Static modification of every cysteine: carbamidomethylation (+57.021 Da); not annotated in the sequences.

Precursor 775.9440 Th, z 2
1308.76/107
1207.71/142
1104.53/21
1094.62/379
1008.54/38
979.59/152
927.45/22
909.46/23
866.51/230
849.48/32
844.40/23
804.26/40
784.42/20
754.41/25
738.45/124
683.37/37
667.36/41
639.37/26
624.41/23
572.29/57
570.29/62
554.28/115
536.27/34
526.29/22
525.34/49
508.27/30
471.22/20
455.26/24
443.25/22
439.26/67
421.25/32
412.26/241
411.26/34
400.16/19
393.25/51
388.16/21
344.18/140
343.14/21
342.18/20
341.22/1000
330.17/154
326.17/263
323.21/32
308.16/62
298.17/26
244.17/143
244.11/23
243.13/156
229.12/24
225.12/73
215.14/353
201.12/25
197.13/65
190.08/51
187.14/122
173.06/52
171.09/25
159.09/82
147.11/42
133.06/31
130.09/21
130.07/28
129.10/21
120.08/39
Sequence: ELTLDIQNVIAPPK (confident)
Precursor error: +1.2 ppm
Share of listed intensity explained: 79%
Bond coverage: 12 of 13
Order taken from the database: E1-L2
Explained peaks:
1308.76/107 y12
1207.71/142 y11
1104.53/21 unassigned
1094.62/379 y10
1008.54/38 b9-H2O
979.59/152 y9
927.45/22 unassigned
909.46/23 b8-H2O
866.51/230 y8
849.48/32 y8-NH3
844.40/23 unassigned
804.26/40 unassigned
784.42/20 unassigned
754.41/25 unassigned
738.45/124 y7
683.37/37 unassigned
667.36/41 b6-H2O
639.37/26 unassigned
624.41/23 y6
572.29/57 b5
570.29/62 unassigned
554.28/115 b5-H2O
536.27/34 unassigned
526.29/22 unassigned
525.34/49 y5
508.27/30 unassigned
471.22/20 internal-DIQN
455.26/24 internal-IQNV
443.25/22 internal-LTLD
439.26/67 b4-H2O
421.25/32 unassigned
412.26/241 y4
411.26/34 unassigned
400.16/19 unassigned
393.25/51 unassigned
388.16/21 unassigned
344.18/140 b3
343.14/21 unassigned
342.18/20 internal-QNV
341.22/1000 y3
330.17/154 internal-TLD
326.17/263 b3-H2O
323.21/32 y3-H2O
308.16/62 unassigned
298.17/26 unassigned
244.17/143 y2
244.11/23 unassigned
243.13/156 b2
229.12/24 internal-LD
225.12/73 b2-H2O
215.14/353 a2
201.12/25 internal-LD-CO
197.13/65 unassigned
190.08/51 unassigned
187.14/122 unassigned
173.06/52 unassigned
171.09/25 unassigned
159.09/82 unassigned
147.11/42 y1
133.06/31 unassigned
130.09/21 y1-NH3
130.07/28 unassigned
129.10/21 y1-H2O
120.08/39 unassigned

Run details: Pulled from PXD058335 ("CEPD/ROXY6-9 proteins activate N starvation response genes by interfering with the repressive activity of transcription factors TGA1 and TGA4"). organism=Arabidopsis thaliana. The sample: strain: Col-0; material: root; treatment: biotin 150 µM, 1 h; extract: streptavidin pull-down of biotinylated proteins. Digestion was done with trypsin. Instrument used: Q Exactive HF. Where isotope peaks gave a fragment's charge, it was converted to its singly charged m/z.